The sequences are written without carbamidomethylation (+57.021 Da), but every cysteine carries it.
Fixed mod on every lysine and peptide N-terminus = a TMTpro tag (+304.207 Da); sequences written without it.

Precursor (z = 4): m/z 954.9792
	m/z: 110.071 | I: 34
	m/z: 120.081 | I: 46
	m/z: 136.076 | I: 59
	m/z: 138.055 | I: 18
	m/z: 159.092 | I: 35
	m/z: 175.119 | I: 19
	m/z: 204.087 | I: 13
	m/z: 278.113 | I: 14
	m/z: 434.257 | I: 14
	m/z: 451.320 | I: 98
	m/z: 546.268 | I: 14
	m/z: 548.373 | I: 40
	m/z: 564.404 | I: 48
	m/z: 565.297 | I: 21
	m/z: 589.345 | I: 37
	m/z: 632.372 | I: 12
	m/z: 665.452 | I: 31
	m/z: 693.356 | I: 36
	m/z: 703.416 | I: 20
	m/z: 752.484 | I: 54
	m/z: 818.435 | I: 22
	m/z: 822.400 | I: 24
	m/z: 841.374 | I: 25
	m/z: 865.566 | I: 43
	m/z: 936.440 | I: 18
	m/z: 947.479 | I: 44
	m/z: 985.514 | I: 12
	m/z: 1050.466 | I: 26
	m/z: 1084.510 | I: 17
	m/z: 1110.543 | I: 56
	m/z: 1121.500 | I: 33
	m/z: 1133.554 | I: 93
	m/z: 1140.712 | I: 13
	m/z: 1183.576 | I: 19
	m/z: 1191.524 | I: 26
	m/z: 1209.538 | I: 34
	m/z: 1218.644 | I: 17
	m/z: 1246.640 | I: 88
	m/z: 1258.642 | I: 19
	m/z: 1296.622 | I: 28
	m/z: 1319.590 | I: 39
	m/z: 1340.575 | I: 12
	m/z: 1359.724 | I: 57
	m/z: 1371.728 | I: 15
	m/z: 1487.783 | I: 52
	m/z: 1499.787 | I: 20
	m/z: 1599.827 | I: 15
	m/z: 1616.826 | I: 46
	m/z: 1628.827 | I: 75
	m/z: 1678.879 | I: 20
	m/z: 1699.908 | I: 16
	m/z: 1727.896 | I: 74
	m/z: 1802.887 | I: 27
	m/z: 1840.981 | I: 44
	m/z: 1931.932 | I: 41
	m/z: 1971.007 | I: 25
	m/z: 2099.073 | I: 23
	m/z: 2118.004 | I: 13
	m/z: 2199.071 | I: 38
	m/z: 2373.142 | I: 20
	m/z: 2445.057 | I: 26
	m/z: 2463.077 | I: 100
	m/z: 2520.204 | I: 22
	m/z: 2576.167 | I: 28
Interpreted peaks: imm(H) (110.071), imm(F) (120.081), imm(Y) (136.076), YN internal (278.113), y1 (451.320), y2 (564.404), y3 (665.452), y4 (752.484), y5 (865.566), b7 (1133.554), a8 (1218.644), b8 (1246.640), b9 (1359.724), b10 (1487.783), b11 (1616.826), y12 (1699.908), b13 (1802.887), b14 (1931.932), b16 (2118.004), b19-H2O (2445.057), b19 (2463.077), b20 (2576.167)
Peptide: FNHSVEDLLQEGEEADDDDIYNVLSTLK
Confidence: 99%
Mods: only the fixed ones
Elemental formula: C154[13C]14H260N36[15N]4O60
Share of listed intensity explained: 47%
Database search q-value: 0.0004
Taxon: Rattus norvegicus
Order taken from the database: F1-D7, G12-E13, A15-D16, Y21-V23

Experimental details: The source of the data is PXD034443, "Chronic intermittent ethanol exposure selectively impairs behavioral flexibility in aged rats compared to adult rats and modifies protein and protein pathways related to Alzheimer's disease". The sample comes from Rattus norvegicus. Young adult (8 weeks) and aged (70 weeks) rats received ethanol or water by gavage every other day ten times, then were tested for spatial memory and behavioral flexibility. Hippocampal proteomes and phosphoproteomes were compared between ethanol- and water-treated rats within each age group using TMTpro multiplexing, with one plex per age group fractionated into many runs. Sample conditions: material: hippocampus; time: young adult (8 weeks old at start); tmt mix: ethanol gavage and water gavage rats; fraction: 20. Peptides were generated by digestion with trypsin. Instrument: Q Exactive HF.